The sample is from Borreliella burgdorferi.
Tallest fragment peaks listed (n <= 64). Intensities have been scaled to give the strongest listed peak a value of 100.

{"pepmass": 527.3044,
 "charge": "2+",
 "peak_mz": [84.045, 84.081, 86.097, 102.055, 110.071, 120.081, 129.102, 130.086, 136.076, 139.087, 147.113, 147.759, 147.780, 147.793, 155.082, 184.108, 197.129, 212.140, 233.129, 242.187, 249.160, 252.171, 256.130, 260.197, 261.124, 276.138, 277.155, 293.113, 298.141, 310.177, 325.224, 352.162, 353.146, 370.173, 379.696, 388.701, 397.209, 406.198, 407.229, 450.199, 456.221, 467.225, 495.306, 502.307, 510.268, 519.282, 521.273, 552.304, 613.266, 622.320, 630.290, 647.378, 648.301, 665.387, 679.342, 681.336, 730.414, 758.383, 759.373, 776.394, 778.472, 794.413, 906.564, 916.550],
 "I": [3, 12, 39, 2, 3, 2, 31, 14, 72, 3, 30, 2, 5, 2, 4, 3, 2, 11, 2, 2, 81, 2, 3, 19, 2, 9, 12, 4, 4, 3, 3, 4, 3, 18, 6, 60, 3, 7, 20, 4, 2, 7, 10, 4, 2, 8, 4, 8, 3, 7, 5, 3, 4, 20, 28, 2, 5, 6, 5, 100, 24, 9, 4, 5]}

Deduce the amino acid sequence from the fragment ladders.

With m/z 527.3044 and charge 2+, the precursor has a neutral mass of 1052.594 Da.

Reading from the C-terminal end, the y series starts at water plus a proton (19.018):
y1 147.113: +128.095 = K
y2 260.197: +113.084 = L/I
y4 552.304: +292.107 = a gap that could be E + Y
y6 778.472: +226.168 = tentatively L/I + L/I
y7 906.564: +128.092 = K
The whole peptide (MH+) lies 147.04 above the last y ion, matching M(+15.99)

b ions read from the N-terminal end; the starting point is a proton (1.007):
b2 276.138: +275.131 = a gap that could be F + Q, or K + M(+15.99)
b4 502.307: +226.169 = tentatively L/I + L/I
b6 794.413: +292.106 = a gap that could be E + Y
The gap from the last b ion to the whole peptide (MH+, less water) is 241.18, which corresponds to a gap that could be K + L/I

Sequence with mass gaps: M[+15.9949]K<gap 226.169><gap 292.106>LK. Read L as L or I.

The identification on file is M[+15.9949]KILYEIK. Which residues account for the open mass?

226.169: IL, 226.168 by calculation
292.106: YE, 292.106 by calculation
The peptide's calculated mass is 1052.594 Da.

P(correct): 0.99
Annotation:
249.16	internal LY-CO
136.08	imm(Y)
388.70	b6-H2O++
86.10	imm(L/I)
129.10	y1-H2O+
147.11	y1+
778.47	y6+
260.20	y2+
130.09	y1-NH3+
84.08	imm(K-NH3)
277.16	internal LY
212.14	b2-CH4SO+
495.31	precursor-CH4SO++
794.41	b6+
276.14	b2+
552.30	y4+
519.28	internal ILYE
406.20	internal LYE
730.41	b6-CH4SO+
293.11	internal YE
906.56	y7+
502.31	b4+
84.05	imm(E-H2O)
325.22	b3-CH4SO+
102.06	imm(E)
242.19	y2-H2O+